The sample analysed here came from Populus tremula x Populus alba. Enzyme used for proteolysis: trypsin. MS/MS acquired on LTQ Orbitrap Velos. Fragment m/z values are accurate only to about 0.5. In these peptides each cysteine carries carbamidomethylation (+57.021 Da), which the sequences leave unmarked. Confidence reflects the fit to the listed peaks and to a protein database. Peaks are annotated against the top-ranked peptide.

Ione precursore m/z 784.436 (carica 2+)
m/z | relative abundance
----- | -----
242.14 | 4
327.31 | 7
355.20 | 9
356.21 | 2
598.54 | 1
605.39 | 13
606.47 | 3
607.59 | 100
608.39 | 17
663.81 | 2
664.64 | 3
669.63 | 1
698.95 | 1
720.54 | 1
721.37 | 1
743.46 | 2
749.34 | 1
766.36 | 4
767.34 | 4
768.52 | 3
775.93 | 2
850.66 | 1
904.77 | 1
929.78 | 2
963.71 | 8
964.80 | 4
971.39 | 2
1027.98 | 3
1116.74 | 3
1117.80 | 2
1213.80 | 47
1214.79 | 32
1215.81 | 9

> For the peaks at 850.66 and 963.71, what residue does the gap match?
Taking the difference yields 113.05, in agreement with leucine or isoleucine (L/I), residue mass 113.08.

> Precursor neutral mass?
Subtract 1.00728 from the m/z and multiply the result by 2: 1566.857 Da.

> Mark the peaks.
605.39 y4; 1116.74 y9; 1213.80 y10; 607.59 y10^2+; 242.14 b3; 355.20 b4; 850.66 b9; 963.71 b10; 327.31 a4; 356.21 b4 iso1; 606.47 y4 iso1; 964.80 b10 iso1; 1117.80 y9 iso1; 1214.79 y10 iso1

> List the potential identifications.
  AGLIPPETALPWFR (confidence 99%)

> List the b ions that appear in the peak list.
b3, b4, b9 and b10.

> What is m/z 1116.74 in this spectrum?
The m/z 1116.74 peak is y9, meaning the last 9 residues (PETALPWFR), charge 1+.

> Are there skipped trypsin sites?
Missed cleavages: none.